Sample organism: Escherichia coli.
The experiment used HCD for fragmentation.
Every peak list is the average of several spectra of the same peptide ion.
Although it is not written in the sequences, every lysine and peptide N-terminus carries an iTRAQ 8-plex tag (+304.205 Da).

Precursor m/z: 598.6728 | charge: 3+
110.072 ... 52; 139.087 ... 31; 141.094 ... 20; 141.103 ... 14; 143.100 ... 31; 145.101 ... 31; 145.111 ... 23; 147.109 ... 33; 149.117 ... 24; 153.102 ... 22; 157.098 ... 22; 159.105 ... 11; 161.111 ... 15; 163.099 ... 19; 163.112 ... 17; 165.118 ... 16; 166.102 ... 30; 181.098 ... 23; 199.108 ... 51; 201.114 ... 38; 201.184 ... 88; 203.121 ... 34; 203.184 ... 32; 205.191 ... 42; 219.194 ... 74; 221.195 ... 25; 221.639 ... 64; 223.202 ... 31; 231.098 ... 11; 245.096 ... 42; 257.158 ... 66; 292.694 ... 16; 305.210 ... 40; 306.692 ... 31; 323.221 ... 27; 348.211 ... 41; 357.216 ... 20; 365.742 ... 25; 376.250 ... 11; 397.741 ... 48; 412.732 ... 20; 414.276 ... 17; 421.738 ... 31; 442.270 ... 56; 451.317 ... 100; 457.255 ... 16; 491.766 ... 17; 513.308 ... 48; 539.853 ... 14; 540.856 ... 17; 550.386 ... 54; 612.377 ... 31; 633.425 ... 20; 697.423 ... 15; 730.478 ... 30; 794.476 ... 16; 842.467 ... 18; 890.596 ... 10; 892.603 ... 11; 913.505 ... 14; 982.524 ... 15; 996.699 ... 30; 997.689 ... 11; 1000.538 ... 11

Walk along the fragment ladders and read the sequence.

The precursor at m/z 598.6728, charge 3+, has a neutral mass of 1792.997 Da.

With water plus a proton (19.018) as the starting point, the y ladder from the C-terminus reads:
y1 451.317: +432.299 = K(+304.21)
y2 550.386: +99.069 = V
y3 697.423: +147.037 = M(+15.99)
y4 794.476: +97.053 = P
Spacing between the final y ion and MH+: 999.53 = a stretch of undetermined residues

The b series goes from the N-terminus, and its starting value is a proton (1.007):
b1 442.270: +441.263 = H with the terminal +304.21
b2 513.308: +71.038 = A
b3 612.377: +99.069 = V
b5 842.467: +230.090 = a gap that fits E + T, or M + V (order open)
b6 913.505: +71.038 = A
b7 1000.538: +87.033 = S

So far the sequence reads HAV[230.090]ASPM[+15.9949]VK, with masses in place of the unread parts.

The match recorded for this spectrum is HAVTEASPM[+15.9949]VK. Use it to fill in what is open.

TE accounts for the 230.090 gap (calc. 230.090).
The peptide's calculated mass is 1792.997 Da.

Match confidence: almost certain, 99%
Peak assignments: y1 (451.317); y2 (550.386); y3 (697.423); y4 (794.476); y4^2+ (397.741); b1 (442.270); b1^2+ (221.639); b2 (513.308); b2^2+ (257.158); b3 (612.377); b3^2+ (306.692); b4^2+ (357.216); b5 (842.467); b5^2+ (421.738); b6 (913.505); b6^2+ (457.255); b7 (1000.538); y3-CH4SO (633.425); y4-CH4SO (730.478); y4-CH4SO^2+ (365.742); b4-H2O^2+ (348.211); b5-H2O^2+ (412.732); b7-H2O (982.524); b7-H2O^2+ (491.766); a1 (414.276); int(TE) (231.098); int(PM[+15.9949]) (245.096); imm(H) (110.072); whole tag (305.210)